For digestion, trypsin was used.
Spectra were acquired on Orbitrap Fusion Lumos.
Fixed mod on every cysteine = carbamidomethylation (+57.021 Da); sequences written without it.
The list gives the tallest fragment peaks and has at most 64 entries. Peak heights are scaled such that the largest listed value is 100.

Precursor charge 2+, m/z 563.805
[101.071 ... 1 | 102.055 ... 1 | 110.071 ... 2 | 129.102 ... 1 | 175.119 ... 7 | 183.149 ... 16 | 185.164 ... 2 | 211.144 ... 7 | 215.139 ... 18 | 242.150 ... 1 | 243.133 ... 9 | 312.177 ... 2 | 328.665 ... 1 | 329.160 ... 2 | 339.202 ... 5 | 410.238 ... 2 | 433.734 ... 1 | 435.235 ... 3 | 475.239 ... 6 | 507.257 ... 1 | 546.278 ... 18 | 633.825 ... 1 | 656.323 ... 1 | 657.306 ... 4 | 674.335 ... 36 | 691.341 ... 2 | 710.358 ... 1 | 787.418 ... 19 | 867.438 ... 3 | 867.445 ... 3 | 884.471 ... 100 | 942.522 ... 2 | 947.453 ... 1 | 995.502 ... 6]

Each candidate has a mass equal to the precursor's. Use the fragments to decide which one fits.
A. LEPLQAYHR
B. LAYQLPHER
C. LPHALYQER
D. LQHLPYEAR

(A)

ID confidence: firm, 99%
Interpreted peaks:
101.071	Imm-Q
102.055	Imm-E
110.071	Imm-H
175.119	y1
183.149	internal-PL-28
211.144	internal-PL
215.139	a2
242.150	internal-LQ
243.133	b2
312.177	y2
329.160	y5-17^2
339.202	internal-PLQ
410.238	internal-PLQA
475.239	y3
507.257	y8^2
546.278	y4
657.306	y5-17
674.335	y5
710.358	internal-PLQAYH
787.418	y6
867.445	y7-17
884.471	y7
995.502	y8-18